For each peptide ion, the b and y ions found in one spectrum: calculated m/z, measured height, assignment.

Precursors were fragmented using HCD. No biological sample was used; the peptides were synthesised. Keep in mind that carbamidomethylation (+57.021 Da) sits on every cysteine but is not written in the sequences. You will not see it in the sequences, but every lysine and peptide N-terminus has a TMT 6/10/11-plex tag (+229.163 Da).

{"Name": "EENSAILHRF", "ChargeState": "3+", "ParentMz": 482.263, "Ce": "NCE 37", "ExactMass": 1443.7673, "moz": [572.33, 689.33, 602.30, 459.25, 760.37, 488.26, 685.41, 359.21, 322.19, 756.45, 230.13, 873.45, 286.67, 843.48, 166.09], "intensity": [1000, 860, 810, 640, 640, 590, 510, 220, 170, 140, 130, 80, 60, 40, 30], "label": ["y4+", "b4+", "b3+", "y3+", "b5+", "b2+", "y5+", "b1+", "y2+", "y6+", "y3++", "b6+", "y4++", "y7+", "y1+"]}

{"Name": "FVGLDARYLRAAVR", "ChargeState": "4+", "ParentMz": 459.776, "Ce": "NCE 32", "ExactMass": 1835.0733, "moz": [359.22, 761.44, 533.33, 377.24, 175.12, 416.26, 424.76, 476.31, 345.22, 474.28, 646.41], "intensity": [1000, 160, 50, 30, 20, 20, 20, 20, 10, 10, 10], "label": ["y9+++", "b5+", "b3+", "b1+", "y1+", "y4+", "y7++", "b2+", "y3+", "b10+++", "b4+"]}

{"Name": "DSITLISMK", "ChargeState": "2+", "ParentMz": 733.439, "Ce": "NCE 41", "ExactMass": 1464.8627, "moz": [376.28, 345.20, 759.45, 646.36, 432.23, 594.35, 545.31, 872.53, 707.43, 921.56, 820.52, 507.32, 1121.68, 959.56], "intensity": [1000, 950, 880, 780, 690, 640, 510, 420, 340, 320, 210, 180, 150, 130], "label": ["y1+", "b1+", "b5+", "b4+", "b2+", "y3+", "b3+", "b6+", "y4+", "y6+", "y5+", "y2+", "y8+", "b7+"]}

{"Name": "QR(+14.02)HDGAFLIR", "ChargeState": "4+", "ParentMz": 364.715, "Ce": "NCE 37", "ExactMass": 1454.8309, "moz": [120.08, 390.72, 419.23, 288.20, 175.12, 401.29, 454.75, 260.82, 333.21, 264.68, 279.82, 548.36, 358.23, 222.47, 390.22], "intensity": [1000, 690, 540, 520, 450, 420, 180, 130, 120, 110, 110, 80, 40, 30, 30], "label": ["imm(F)", "b4++", "b5++", "y2+", "y1+", "y3+", "b6++", "b4+++", "b3++", "b2++", "b5+++", "y4+", "b1+", "b3+++", "b8+++"]}

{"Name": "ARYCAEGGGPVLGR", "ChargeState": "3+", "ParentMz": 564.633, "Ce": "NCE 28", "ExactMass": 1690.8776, "moz": [674.34, 490.74, 576.28, 712.41, 730.88, 175.12, 759.39, 624.80, 328.20, 655.39, 229.16, 271.18, 841.45, 426.22, 541.35, 232.14, 310.69, 390.70, 598.37, 912.49, 519.26, 299.69], "intensity": [1000, 760, 710, 700, 430, 410, 390, 190, 180, 180, 170, 170, 170, 160, 150, 140, 130, 110, 110, 110, 100, 70], "label": ["b11++", "b6++", "b9++", "y8+", "b12++", "y1+", "b13++", "b10++", "y7++", "y7+", "b2++", "y5++", "y9+", "b5++", "y5+", "y2+", "b3++", "b4++", "y6+", "y10+", "b7++", "y6++"]}

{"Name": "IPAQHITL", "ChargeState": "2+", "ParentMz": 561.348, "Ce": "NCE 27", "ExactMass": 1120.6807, "moz": [388.73, 445.28, 495.80, 639.40, 776.46, 343.25, 233.15, 483.29, 346.23, 511.34, 779.44], "intensity": [1000, 580, 340, 240, 80, 60, 30, 30, 20, 20, 20], "label": ["b5++", "b6++", "b7++", "b4+", "b5+", "b1+", "y2+", "y4+", "y3+", "b3+", "y7+"]}

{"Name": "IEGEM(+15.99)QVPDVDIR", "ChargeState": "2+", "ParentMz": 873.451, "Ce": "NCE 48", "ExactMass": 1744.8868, "moz": [288.20, 175.12, 343.25, 658.36, 472.30, 529.32, 502.30, 714.38, 403.23], "intensity": [1000, 460, 160, 140, 120, 80, 60, 20, 10], "label": ["y2+", "y1+", "b1+", "b4+", "b2+", "b3+", "y4+", "y6+", "y3+"]}

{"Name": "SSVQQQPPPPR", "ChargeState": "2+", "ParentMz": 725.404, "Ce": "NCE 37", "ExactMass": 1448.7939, "moz": [563.33, 887.48, 759.42, 503.30, 631.36, 175.12, 317.20, 466.28, 404.23, 272.17, 369.22, 691.39, 947.51, 1133.61, 819.45], "intensity": [1000, 940, 540, 500, 480, 320, 280, 270, 230, 220, 210, 160, 160, 130, 120], "label": ["y5+", "b6+", "b5+", "b3+", "b4+", "y1+", "b1+", "y4+", "b2+", "y2+", "y3+", "y6+", "y8+", "y10+", "y7+"]}

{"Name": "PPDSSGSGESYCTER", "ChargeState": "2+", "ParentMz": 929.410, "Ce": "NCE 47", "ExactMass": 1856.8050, "moz": [175.12, 539.30, 815.34, 304.16, 405.21, 1319.52, 626.33, 914.44, 565.24, 327.22, 770.39, 713.37, 1043.48, 728.30, 857.42, 1001.40, 1130.52, 1145.45, 944.38], "intensity": [1000, 630, 170, 160, 120, 120, 110, 110, 100, 90, 90, 80, 80, 70, 70, 50, 50, 40, 20], "label": ["y1+", "b3+", "y6+", "y2+", "y3+", "y12+", "b4+", "b8+", "y4+", "b1+", "b6+", "b5+", "b9+", "y5+", "b7+", "y8+", "b10+", "y10+", "y7+"]}